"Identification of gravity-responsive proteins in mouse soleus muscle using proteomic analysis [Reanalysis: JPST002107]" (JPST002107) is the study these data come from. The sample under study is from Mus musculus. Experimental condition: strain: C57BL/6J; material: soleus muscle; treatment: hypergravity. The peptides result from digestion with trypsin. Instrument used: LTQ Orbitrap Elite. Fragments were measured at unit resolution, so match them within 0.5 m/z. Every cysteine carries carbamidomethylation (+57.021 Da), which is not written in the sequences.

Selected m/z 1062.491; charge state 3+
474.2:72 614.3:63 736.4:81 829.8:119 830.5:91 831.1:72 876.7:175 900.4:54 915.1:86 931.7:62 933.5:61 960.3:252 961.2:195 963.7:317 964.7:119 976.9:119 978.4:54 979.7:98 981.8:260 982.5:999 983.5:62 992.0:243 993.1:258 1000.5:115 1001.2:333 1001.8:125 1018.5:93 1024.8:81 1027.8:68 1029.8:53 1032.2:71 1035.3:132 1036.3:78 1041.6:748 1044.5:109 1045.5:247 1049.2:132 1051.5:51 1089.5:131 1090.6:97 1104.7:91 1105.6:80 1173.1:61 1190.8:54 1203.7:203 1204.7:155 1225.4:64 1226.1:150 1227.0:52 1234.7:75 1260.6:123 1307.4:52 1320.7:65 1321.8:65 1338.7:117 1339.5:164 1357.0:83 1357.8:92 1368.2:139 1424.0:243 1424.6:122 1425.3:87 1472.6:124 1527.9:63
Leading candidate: GGAGPP[+15.9949]GPEGGKGPAGPP[+15.9949]GPP[+15.9949]GASGSP[+15.9949]GLQGM[+15.9949]P[+15.9949]GER
Conf.: very weak
Peaks accounted for: 1001.2 -> y33+++, 963.7 -> y20++, 1424.0 -> y31++, 992.0 -> y21++, 1203.7 -> b15, 1204.7 -> b15 iso1, 1035.3 -> b13, 1049.2 -> b26++, 1089.5 -> y10, 1472.6 -> y32++, 1260.6 -> b16, 976.9 -> b24++, 829.8 -> y17++, 1338.7 -> y29++, 1090.6 -> y10 iso1, 1018.5 -> b13-NH3 or y22-H2O++, 1357.8 -> b17, 1104.7 -> y24++, 915.1 -> y19++, 1357.0 -> b32++, 1024.8 -> y34+++, 736.4 -> b9, 1036.3 -> b13 iso1, 474.2 -> y4, 1027.8 -> y22++, 1321.8 -> y13 iso1, 1320.7 -> y13, 933.5 -> b23++, 1190.8 -> b29++, 978.4 -> b12